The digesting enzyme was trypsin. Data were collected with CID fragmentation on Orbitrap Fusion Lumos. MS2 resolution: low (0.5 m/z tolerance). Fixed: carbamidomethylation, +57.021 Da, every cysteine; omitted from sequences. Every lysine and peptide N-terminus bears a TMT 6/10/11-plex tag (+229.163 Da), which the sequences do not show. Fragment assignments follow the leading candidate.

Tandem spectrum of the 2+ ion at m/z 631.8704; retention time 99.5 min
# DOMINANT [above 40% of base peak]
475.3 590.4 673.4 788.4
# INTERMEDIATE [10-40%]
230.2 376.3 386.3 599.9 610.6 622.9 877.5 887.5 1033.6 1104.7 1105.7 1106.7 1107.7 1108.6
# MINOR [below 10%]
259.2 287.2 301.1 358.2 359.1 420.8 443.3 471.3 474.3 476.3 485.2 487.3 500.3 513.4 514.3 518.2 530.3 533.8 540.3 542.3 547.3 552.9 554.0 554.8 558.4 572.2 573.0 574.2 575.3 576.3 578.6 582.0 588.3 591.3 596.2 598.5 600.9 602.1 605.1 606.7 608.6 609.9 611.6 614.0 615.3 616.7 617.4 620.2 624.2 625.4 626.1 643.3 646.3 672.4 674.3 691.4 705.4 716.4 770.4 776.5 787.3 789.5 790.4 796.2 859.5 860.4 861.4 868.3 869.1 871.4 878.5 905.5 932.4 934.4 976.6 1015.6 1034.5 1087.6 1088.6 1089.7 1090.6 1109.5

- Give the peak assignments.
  {"376.3": "y1", "475.3": "y2", "590.4": "y3", "705.4": "y4", "776.5": "y5", "877.5": "y6", "976.6": "y7", "287.2": "b1", "386.3": "b2", "487.3": "b3", "558.4": "b4", "673.4": "b5", "788.4": "b6", "887.5": "b7", "622.9": "p-H2O 2+", "476.3": "y2 iso1", "591.3": "y3 iso1", "674.3": "b5 iso1", "789.5": "b6 iso1", "878.5": "y6 iso1"}

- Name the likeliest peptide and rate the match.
  GVTADDVK
Match confidence: 0.99
Alternatives: none close

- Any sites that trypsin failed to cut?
  No missed sites.

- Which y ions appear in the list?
  y1, y2, y3, y4, y5, y6 and y7.

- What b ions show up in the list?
  b1, b2, b3, b4, b5, b6 and b7.